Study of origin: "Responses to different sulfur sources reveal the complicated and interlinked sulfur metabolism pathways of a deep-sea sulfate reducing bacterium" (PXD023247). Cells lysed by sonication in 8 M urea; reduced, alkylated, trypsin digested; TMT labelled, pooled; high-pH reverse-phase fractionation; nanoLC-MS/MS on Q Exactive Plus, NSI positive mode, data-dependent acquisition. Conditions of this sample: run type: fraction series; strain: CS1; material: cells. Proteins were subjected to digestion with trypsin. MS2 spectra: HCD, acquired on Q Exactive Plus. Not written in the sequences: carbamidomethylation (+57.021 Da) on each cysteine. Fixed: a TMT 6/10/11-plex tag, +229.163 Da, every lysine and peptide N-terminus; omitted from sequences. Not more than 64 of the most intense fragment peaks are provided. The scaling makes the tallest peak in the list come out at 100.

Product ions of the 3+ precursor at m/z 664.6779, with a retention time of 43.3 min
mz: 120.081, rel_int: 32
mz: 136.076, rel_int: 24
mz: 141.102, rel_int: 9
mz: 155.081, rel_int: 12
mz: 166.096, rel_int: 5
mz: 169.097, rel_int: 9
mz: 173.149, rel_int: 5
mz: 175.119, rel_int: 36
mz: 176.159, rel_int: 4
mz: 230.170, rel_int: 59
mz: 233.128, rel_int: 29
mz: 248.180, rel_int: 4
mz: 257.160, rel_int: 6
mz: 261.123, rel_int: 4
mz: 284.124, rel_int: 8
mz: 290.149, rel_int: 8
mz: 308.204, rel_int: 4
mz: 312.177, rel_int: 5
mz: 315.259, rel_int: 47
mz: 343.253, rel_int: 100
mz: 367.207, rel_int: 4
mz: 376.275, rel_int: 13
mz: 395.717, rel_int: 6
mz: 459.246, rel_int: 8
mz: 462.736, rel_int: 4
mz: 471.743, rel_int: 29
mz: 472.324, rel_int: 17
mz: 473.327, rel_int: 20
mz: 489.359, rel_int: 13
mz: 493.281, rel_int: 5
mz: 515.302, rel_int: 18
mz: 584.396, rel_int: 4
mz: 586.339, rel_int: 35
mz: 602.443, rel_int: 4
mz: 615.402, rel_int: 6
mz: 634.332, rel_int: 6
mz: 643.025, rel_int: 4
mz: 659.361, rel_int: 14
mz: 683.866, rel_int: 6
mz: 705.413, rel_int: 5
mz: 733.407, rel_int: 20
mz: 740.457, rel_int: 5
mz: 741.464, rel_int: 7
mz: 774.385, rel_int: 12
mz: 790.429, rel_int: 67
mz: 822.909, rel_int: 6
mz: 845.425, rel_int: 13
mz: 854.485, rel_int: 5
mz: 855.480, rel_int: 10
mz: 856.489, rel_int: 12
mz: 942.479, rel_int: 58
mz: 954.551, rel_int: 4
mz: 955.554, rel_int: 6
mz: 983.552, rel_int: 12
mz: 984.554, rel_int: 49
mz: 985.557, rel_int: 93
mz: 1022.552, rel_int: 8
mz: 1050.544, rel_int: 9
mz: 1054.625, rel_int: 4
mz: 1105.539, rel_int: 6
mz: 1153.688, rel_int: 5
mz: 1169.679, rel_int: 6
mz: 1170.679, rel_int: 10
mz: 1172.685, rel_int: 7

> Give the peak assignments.
175.119 y1 | 312.177 y2 | 459.246 y3 | 659.361 y5 | 774.385 y6 | 845.425 y7 | 942.479 y8 | 471.743 y8 2+ | 1105.539 y9 | 515.302 b3 | 586.339 b4 | 733.407 b5 | 790.429 b6 | 1050.544 b8 | 462.736 y8-H2O 2+ | 705.413 a5 | 1022.552 a8 | 284.124 internal PAD | 120.081 F immonium | 136.076 Y immonium | 230.170 tag ion

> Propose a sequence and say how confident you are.
GIDAFGPYPADTVFHR - 0.98

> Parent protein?
4-hydroxythreonine-4-phosphate dehydrogenase PdxA (pdxA, A0ABX6NCI3), residues 245 to 260.

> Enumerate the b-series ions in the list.
b3, b4, b5, b6 and b8.

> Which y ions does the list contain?
y1, y2, y3, y5, y6, y7, y8 and y9.